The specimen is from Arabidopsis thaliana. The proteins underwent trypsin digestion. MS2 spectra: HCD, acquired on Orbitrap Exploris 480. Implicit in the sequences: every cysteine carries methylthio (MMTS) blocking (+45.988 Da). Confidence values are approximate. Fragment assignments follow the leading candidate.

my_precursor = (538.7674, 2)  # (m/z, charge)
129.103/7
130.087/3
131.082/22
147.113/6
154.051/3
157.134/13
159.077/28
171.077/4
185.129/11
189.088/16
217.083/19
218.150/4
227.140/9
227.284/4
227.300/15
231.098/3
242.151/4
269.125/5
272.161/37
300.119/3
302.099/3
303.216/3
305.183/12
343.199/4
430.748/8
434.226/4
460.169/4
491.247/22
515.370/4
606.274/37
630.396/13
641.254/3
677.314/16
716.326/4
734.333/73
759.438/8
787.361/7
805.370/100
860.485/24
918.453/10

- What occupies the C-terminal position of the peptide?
  K, lysine.

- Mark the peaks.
  147.113 (y1); 218.150 (y2); 305.183 (y3); 434.226 (y4); 491.247 (y5); 606.274 (y6); 677.314 (y7); 734.333 (y8); 805.370 (y9); 918.453 (y10); 159.077 (b2); 272.161 (b3); 343.199 (b4); 129.103 (y1-H2O); 130.087 (y1-NH3); 716.326 (y8-H2O); 787.361 (y9-H2O); 131.082 (a2); 157.134 (int AI-CO); 185.129 (int AI); 189.088 (int ES-CO); 217.083 (int ES); 242.151 (int IAG); 302.099 (int N[Deamidated]GE)

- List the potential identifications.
  SAIAGAN[Deamidated]GESAK
Assignment confidence: 90%
Lower-ranked matches: none found